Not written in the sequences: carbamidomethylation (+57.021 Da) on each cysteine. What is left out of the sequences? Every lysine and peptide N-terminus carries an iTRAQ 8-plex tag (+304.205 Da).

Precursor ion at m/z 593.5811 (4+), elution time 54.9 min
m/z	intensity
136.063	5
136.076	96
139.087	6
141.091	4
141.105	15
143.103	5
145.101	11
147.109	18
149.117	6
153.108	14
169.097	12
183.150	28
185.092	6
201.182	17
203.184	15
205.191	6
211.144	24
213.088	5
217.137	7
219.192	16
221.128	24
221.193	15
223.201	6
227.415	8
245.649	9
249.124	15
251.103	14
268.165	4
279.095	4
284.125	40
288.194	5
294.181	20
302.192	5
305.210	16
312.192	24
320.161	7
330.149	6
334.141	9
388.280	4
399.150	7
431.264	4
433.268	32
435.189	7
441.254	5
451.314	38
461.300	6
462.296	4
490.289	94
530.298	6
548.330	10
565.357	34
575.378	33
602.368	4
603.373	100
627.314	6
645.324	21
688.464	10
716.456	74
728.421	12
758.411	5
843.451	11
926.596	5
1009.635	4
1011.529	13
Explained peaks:
  451.314 y1
  565.357 y2
  728.421 y3
  843.451 y4
  1011.529 y6
  433.268 b1
  490.289 b2
  603.373 b3
  716.456 b4
  926.596 b6
  548.330 y2-NH3
  1009.635 b7-H2O
  462.296 a2
  575.378 a3
  688.464 a4
  169.097 PA internal
  183.150 LP-CO internal
  185.092 DP-CO internal
  211.144 LP internal
  213.088 DP internal
  221.128 TF-CO internal
  249.124 TF internal
  251.103 DY-CO internal
  279.095 DY internal
  284.125 ADP internal
  294.181 PLT-H2O internal
  312.192 PLT internal
  320.161 TFA internal
  399.150 DPAD internal
  645.324 PLTFAD internal
  136.076 Y immonium
  305.210 cleaved tag
Interpretation: QGLLPLTFADPADYNK
ID confidence: near certain
Mods: only the fixed ones
Elemental formula: C95[13C]14H171N25[15N]2O31
Theoretical neutral mass: 2370.3045 Da
Intensity explained: 77%
Cleavages seen: 10 of 15
Measured neutral mass: 2370.295 Da

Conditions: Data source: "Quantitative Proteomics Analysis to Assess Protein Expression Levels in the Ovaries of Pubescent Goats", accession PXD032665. The sample analysed here came from Capra hircus. Ovarian proteins extracted, trypsin digested, iTRAQ labelled and pooled; Easy-nLC 1200 C18 nano-LC (60 min gradient) coupled to Orbitrap Exploris 480, nano-ESI positive, data-dependent acquisition with HCD. Experimental condition: strain: Anhui white goat; material: ovary; itraq mix: prepubertal and pubertal ovaries. The proteins underwent trypsin digestion.